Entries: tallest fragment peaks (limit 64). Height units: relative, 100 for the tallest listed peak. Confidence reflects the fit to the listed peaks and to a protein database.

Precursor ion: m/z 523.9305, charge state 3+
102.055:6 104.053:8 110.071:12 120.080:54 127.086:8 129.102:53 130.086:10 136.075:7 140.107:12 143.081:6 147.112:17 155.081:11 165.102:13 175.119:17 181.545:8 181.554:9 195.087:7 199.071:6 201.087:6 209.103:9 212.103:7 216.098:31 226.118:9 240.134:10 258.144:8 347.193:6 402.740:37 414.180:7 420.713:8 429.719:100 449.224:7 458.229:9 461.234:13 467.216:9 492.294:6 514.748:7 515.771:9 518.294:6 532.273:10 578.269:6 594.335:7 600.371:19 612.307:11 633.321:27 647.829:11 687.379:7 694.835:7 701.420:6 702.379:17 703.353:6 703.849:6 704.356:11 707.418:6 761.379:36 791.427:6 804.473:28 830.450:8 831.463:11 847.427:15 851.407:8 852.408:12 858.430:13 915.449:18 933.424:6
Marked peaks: 102.055: immonium E; 110.071: immonium H; 120.080: immonium F; 129.102: y1-H2O; 130.086: y1-NH3; 147.112: y1; 258.144: y2-H2O; 347.193: y3; 467.216: b4-NH3; 612.307: b10(2+); 647.829: b11(2+); 702.379: y6; 703.353: y12-NH3(2+); 703.849: y12-NH3(2+) 13C; 830.450: y7
Leading candidate: FQAHQQQGNK[Propionyl]AEK, 0.40
Precursor neutral mass: 1568.770 Da

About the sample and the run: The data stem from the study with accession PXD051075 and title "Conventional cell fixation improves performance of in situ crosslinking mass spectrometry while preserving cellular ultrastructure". Organisms in this study: Escherichia coli and Homo sapiens. Experimental condition: strain: A549; material: cells; treatment: no fixation; dose: 1 mM labeling reagent; time: 30 min labeling; medium: Ham's F-12K with 10% FBS. The digesting enzyme was trypsin. MS2 spectra: HCD, acquired on Orbitrap Eclipse.